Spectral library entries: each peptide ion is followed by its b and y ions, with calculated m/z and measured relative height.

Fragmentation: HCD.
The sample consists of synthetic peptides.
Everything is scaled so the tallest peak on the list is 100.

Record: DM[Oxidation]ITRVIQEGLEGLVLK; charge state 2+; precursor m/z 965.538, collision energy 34
147.113[57%] [y1]
260.197[100%] [y2]
263.070[12%] [b2]
359.265[37%] [y3]
376.154[6%] [b3]
472.349[8%] [y4]
487.260[7%] [b8²⁺]
529.371[32%] [y5]
551.782[15%] [b9²⁺]
580.292[66%] [b10²⁺]
633.302[5%] [b5]
636.834[21%] [b11²⁺]
658.413[10%] [y6]
701.356[21%] [b12²⁺]
727.440[4%] [y13²⁺]
729.867[34%] [b13²⁺]
732.371[11%] [b6]
771.497[3%] [y7]
786.409[8%] [b14²⁺]
828.519[12%] [y8]
835.943[3%] [b15²⁺]
845.455[35%] [b7]
908.024[15%] [y16²⁺]
957.562[8%] [y9]
973.514[24%] [b8]
1085.620[6%] [y10]
1102.556[21%] [b9]
1159.578[24%] [b10]
1198.704[6%] [y11]
1272.662[12%] [b11]
1297.773[3%] [y12]
1401.704[7%] [b12]
1458.726[12%] [b13]

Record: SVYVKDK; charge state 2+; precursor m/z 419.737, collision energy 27
147.113[4%] [y1]
187.108[24%] [b2]
262.140[7%] [y2]
326.687[20%] [y5²⁺]
350.171[4%] [b3]
376.221[6%] [y6²⁺]
390.235[17%] [y3]
489.303[18%] [y4]
652.366[100%] [y5]
692.361[2%] [b6]
751.435[2%] [y6]

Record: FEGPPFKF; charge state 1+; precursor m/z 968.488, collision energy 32
277.118[14%] [b2]
294.181[23%] [y2]
334.140[28%] [b3]
431.193[12%] [b4]
528.245[18%] [b5]
538.302[21%] [y4]
635.355[100%] [y5]
675.314[17%] [b6]
692.377[85%] [y6]
803.409[15%] [b7]
821.419[16%] [y7]

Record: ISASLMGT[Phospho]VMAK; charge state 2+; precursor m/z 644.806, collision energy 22
147.113[29%] [y1]
201.123[35%] [b2]
218.150[8%] [y2]
272.160[10%] [b3]
349.190[19%] [y3]
359.193[33%] [b4]
472.277[20%] [b5]
544.748[58%] [y10²⁺]
588.264[35%] [y11²⁺]
603.317[16%] [b6]
686.294[67%] [y6]
817.335[100%] [y7]
930.419[29%] [y8]
1017.451[38%] [y9]
1088.488[45%] [y10]
1175.520[34%] [y11]

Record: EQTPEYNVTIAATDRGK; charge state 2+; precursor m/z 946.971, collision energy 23
258.108[11%] [b2]
359.156[9%] [b3]
360.235[7%] [y3]
576.310[6%] [y5]
647.347[12%] [y6]
654.849[5%] [y12²⁺]
718.384[22%] [y7]
767.897[100%] [y14²⁺]
818.420[53%] [y15²⁺]
831.468[10%] [y8]
882.450[10%] [y16²⁺]
932.516[23%] [y9]
961.426[5%] [b8]
1031.584[6%] [y10]
1145.627[15%] [y11]
1308.691[10%] [y12]
1533.707[4%] [b14]
1534.786[40%] [y14]
1635.834[8%] [y15]

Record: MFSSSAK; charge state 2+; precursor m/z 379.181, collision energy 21
147.113[6%] [y1]
218.150[2%] [y2]
279.116[18%] [b2]
305.182[3%] [y3]
313.661[2%] [y6²⁺]
366.148[3%] [b3]
392.214[6%] [y4]
479.246[100%] [y5]
626.314[89%] [y6]

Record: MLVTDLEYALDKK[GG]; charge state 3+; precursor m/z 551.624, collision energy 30
245.132[70%] [b2]
261.156[23%] [y1]
309.184[4%] [y4²⁺]
344.200[15%] [b3]
344.703[3%] [y5²⁺]
389.251[28%] [y2]
426.235[9%] [y6²⁺]
445.248[5%] [b4]
504.278[61%] [y3]
547.298[3%] [y8²⁺]
604.812[3%] [y9²⁺]
617.362[100%] [y4]
655.335[14%] [y10²⁺]
673.359[19%] [b6]
688.399[95%] [y5]
704.870[13%] [y11²⁺]
761.412[5%] [y12²⁺]
802.401[36%] [b7]
851.462[79%] [y6]
965.465[8%] [b8]
980.505[29%] [y7]
1093.589[8%] [y8]
1208.616[10%] [y9]
1309.663[5%] [y10]

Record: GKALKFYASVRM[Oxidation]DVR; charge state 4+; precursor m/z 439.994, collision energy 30
175.119[6%] [y1]
186.124[18%] [b2]
257.161[7%] [b3]
274.187[100%] [y2]
323.208[7%] [b6²⁺]
370.245[10%] [b4]
371.522[1%] [y9³⁺]
396.213[2%] [y6²⁺]
404.739[2%] [b7²⁺]
420.545[2%] [y10³⁺]
439.729[14%] [y7²⁺]
463.243[14%] [y11³⁺]
475.248[34%] [y8²⁺]
495.262[5%] [b13³⁺]
498.340[6%] [b5]
500.938[6%] [y12³⁺]
524.617[32%] [y13³⁺]
556.779[34%] [y9²⁺]
630.314[34%] [y10²⁺]
645.408[2%] [b6]
694.361[14%] [y11²⁺]

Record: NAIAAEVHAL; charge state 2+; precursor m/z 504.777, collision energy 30
132.102[16%] [y1]
186.087[92%] [b2]
203.139[3%] [y2]
299.171[72%] [b3]
340.198[50%] [y3]
370.208[6%] [b4]
412.237[3%] [y8²⁺]
439.266[17%] [y4]
447.756[25%] [y9²⁺]
568.309[13%] [y5]
639.346[39%] [y6]
710.383[100%] [y7]
823.467[43%] [y8]
894.504[7%] [y9]

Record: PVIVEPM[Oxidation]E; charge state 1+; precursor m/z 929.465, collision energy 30
197.128[26%] [b2]
295.096[17%] [y2]
310.213[27%] [b3]
392.149[100%] [y3]
409.281[15%] [b4]
521.191[3%] [y4]
538.324[20%] [b5]

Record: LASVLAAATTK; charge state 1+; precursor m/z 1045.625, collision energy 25
272.160[5%] [b3]
349.208[31%] [y3]
371.229[28%] [b4]
420.245[96%] [y4]
484.313[22%] [b5]
491.282[100%] [y5]
555.350[39%] [b6]
562.320[84%] [y6]
626.387[79%] [b7]
675.404[51%] [y7]
697.424[66%] [b8]
774.472[12%] [y8]
798.472[39%] [b9]
861.504[30%] [y9]
899.520[11%] [b10]

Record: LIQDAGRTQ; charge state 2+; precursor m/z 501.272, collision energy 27
147.076[47%] [y1]
227.175[22%] [b2]
248.124[4%] [y2]
355.234[6%] [b3]
388.188[21%] [y7²⁺]
444.730[10%] [y8²⁺]
461.247[15%] [y4]
532.284[18%] [y5]
647.311[50%] [y6]
775.369[100%] [y7]
888.453[4%] [y8]

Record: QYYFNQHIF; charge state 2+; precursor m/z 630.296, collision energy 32
166.086[57%] [y1]
279.170[23%] [y2]
292.129[45%] [b2]
416.229[100%] [y3]
455.193[29%] [b3]
544.288[14%] [y4]
658.331[71%] [y5]
805.399[83%] [y6]
968.462[72%] [y7]